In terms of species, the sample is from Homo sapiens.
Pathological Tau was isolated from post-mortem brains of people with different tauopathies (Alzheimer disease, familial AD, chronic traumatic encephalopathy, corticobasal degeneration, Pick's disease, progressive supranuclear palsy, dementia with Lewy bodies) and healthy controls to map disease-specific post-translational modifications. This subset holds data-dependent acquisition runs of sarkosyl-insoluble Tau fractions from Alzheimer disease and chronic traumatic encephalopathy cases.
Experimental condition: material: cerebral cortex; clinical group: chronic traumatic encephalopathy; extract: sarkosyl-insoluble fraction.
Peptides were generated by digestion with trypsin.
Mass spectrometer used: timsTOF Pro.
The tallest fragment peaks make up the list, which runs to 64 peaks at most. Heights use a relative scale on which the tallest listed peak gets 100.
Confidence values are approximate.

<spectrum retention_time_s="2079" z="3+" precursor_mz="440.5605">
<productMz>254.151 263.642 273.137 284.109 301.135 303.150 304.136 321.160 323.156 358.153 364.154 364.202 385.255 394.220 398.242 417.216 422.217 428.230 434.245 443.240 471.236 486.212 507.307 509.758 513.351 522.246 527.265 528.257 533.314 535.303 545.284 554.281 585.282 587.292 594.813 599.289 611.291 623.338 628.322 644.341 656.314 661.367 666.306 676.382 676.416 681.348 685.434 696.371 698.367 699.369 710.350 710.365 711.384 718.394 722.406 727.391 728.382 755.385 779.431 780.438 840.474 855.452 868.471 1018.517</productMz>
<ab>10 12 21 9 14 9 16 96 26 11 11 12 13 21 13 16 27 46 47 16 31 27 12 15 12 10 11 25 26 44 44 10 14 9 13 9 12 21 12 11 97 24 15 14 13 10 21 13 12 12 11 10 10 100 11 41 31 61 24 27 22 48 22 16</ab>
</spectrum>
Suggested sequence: MGLYHGQVLC[+71.0371]K
Estimated confidence: 99%
Alternative assignments: none
Formula: C58H94N16O15S2; Bond coverage: 8 of 10; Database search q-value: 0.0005; Protein: Trifunctional enzyme subunit alpha, mitochondrial (HADHA, P40939); Location: 340-350
Annotated peaks: 303.150 [y2-H2O], 304.136 [y2-NH3], 321.160 [y2], 358.153 [int(YHG)], 398.242 [int(GQVL)], 417.216 [y3-NH3], 422.217 [int(HGQV)], 428.230 [y7++], 434.245 [y3], 471.236 [int(GLYH)], 486.212 [int(YHGQ)], 509.758 [y8++], 533.314 [y4], 594.813 [y10++], 644.341 [y5-NH3], 661.367 [y5], 718.394 [y6], 855.452 [y7], 1018.517 [y8]